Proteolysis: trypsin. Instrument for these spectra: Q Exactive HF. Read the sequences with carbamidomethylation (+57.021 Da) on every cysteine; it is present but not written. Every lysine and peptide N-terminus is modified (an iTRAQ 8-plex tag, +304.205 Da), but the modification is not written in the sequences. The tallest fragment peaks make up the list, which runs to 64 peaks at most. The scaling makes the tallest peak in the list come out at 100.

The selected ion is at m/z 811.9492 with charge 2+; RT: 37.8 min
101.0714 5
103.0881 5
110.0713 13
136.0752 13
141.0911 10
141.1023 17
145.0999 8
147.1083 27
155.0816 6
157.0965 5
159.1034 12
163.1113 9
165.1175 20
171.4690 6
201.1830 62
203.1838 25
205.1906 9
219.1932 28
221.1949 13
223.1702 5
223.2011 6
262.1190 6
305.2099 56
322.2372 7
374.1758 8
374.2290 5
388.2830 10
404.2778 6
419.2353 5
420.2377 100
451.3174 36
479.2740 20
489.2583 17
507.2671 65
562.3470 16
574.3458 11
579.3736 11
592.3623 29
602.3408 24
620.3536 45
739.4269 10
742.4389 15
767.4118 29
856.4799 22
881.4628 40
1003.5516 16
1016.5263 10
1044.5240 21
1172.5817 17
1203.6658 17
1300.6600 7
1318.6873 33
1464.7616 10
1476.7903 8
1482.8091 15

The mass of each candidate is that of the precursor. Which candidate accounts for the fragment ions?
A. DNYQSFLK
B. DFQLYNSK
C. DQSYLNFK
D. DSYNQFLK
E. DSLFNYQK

E.

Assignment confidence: 99%
Ion assignments: Imm-Q 101.0714 | Imm-Y 136.0752 | int FN 262.1190 | cleaved tag 305.2099 | b1 420.2377 | y1 451.3174 | a2 479.2740 | b2-18 489.2583 | b2 507.2671 | y2-17 562.3470 | y2 579.3736 | a3 592.3623 | y7^2+ 602.3408 | b3 620.3536 | a4 739.4269 | y3 742.4389 | b4 767.4118 | y4 856.4799 | b5 881.4628 | y5 1003.5516 | a6 1016.5263 | b6 1044.5240 | b7 1172.5817 | y7 1203.6658